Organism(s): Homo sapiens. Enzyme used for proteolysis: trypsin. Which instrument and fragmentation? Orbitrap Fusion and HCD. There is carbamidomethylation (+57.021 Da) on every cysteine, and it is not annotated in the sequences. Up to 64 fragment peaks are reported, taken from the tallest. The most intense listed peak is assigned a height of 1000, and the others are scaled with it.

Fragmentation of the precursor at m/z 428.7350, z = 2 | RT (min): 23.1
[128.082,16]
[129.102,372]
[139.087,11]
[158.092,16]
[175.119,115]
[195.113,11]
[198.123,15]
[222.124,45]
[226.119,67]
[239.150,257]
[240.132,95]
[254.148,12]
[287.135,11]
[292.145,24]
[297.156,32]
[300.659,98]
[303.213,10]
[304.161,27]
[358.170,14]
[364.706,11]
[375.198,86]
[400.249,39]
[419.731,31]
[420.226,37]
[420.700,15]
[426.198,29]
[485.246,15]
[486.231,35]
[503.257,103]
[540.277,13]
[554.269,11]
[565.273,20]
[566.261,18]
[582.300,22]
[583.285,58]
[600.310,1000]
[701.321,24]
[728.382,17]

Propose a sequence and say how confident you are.
  QKPQAER, 99%

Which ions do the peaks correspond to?
m/z 600.310: y5
m/z 239.150: b2-H2O
m/z 175.119: y1
m/z 503.257: y4
m/z 300.659: y5++
m/z 240.132: b2-NH3
m/z 375.198: y3
m/z 226.119: PQ internal
m/z 583.285: y5-NH3
m/z 420.226: precursor-NH3++
m/z 486.231: y4-NH3
m/z 297.156: PQA internal
m/z 419.731: precursor-H2O++
m/z 426.198: PQAE internal
m/z 304.161: y2
m/z 292.145: y5-NH3++
m/z 582.300: y5-H2O
m/z 158.092: y1-NH3
m/z 198.123: PQ-CO internal
m/z 485.246: y4-H2O
m/z 358.170: y3-NH3
m/z 364.706: y6++
m/z 287.135: y2-NH3

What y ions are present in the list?
y1, y2, y3, y4, y5 and y6.